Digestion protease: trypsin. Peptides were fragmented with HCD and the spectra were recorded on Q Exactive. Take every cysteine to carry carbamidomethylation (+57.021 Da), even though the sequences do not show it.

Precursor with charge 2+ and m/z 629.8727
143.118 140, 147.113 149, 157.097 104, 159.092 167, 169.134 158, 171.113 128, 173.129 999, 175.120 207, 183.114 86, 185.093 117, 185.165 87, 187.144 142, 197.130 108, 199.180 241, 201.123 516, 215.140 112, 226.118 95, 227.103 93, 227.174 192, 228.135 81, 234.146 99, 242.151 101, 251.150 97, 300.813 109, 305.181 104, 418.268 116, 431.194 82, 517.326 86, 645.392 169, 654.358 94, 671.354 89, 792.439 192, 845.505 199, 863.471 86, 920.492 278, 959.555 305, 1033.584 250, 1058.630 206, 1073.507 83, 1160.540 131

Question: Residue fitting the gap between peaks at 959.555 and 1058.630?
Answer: The two peaks differ by 99.075; this matches valine (V), residue mass 99.068.

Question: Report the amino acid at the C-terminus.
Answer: Lysine (K).

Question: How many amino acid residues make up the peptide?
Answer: 12 residues long.

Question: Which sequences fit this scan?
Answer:
1. SIVNSIQVLASK (prob. 99%)

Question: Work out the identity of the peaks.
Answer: 147.113 y1; 173.129 a2; 183.114 b2-H2O; 201.123 b2; 228.135 int. QV; 234.146 y2; 242.151 int. IQ; 305.181 y3; 418.268 y4; 517.326 y5; 645.392 y6; 845.505 y8; 959.555 y9; 1058.630 y10